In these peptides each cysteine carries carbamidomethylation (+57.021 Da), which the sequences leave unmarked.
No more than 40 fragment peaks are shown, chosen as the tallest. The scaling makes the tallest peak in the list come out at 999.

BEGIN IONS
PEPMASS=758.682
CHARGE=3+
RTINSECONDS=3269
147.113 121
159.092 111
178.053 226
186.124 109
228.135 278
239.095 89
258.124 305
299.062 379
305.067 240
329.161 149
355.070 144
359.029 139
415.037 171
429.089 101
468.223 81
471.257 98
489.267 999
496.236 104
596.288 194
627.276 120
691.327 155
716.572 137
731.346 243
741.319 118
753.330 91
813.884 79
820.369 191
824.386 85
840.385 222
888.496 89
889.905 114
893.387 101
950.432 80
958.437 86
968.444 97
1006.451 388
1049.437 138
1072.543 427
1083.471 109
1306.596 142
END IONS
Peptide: LNMHMNVQN(deam)GKWESDPSGTK
Chance of being right: 99%
Precursor neutral mass: 2273.024 Da
Fragment matches: {"147.11": "y1", "489.27": "y5", "691.33": "y7", "820.37": "y8", "1006.45": "y9", "596.29": "y11++", "1306.60": "y12", "824.39": "y15++", "889.91": "y16++", "958.44": "y17++", "228.14": "b2", "496.24": "b4", "627.28": "b5", "741.32": "b6", "840.39": "b7", "968.44": "b8", "1083.47": "b9", "893.39": "b15++", "471.26": "y5-H2O", "950.43": "b8-H2O", "186.12": "internal GK", "159.09": "imm. W"}

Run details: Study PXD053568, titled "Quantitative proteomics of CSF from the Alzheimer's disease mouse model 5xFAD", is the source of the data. The sample was prepared from Mus musculus. The sample: material: cerebrospinal fluid. For digestion, trypsin was used. Mass spectrometer Q Exactive HF, fragmentation HCD.